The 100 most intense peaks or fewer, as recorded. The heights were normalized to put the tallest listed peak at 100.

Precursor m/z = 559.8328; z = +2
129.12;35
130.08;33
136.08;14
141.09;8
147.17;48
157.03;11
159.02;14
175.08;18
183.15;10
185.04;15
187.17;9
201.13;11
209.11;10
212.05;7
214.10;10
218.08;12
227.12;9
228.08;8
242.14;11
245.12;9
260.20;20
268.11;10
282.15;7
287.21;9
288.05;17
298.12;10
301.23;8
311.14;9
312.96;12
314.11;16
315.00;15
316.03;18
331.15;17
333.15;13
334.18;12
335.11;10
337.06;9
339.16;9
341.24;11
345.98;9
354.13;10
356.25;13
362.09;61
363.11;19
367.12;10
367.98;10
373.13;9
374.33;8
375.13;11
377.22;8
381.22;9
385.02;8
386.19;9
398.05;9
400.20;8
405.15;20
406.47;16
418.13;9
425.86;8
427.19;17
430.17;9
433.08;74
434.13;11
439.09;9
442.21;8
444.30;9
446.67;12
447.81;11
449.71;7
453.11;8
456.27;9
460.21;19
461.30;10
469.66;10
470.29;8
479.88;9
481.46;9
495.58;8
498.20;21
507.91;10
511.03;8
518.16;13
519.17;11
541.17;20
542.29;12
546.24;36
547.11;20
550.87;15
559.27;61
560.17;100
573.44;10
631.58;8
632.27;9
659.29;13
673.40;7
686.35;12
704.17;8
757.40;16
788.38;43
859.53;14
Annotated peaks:
129.12 y1-H2O
147.17 y1
242.14 y2-H2O
260.20 y2
314.11 y3-NH3
331.15 y3
362.09 b3
363.11 b3 isotope
405.15 a4
433.08 b4
434.13 b4 isotope
442.21 y4-H2O
460.21 y4
546.24 b5
550.87 precursor-H2O++
659.29 b6
686.35 y6
757.40 y7
788.38 b7
Proposed sequence: [Ammonia-loss]-QLHALLEALK
Conf.: confident
Modifications: ammonia loss on the N-terminus
Theoretical neutral mass: 1117.6495 Da
Error: +1.3 ppm
Matched intensity: 33%
Backbone bonds with an ion: 7 of 9
Organism: Rattus norvegicus
Order not fixed by the main ion series: Q1-H3

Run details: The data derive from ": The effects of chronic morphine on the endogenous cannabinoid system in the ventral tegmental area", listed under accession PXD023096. In terms of species, the sample is from Rattus norvegicus. The study asks how repeated (sustained) morphine exposure alters the endogenous cannabinoid system in the rat ventral tegmental area. Ventral tegmental area tissue from rats given morphine or saline twice daily for five days was compared by label-free proteomics: eight rats, each lane cut into seven gel slices. Sample conditions: strain: Sprague Dawley; material: ventral tegmental area tissue; extract: RIPA lysate, SDS-PAGE in-gel trypsin digest. Recorded on Orbitrap Fusion Lumos. Fragment tolerance: 0.5 m/z.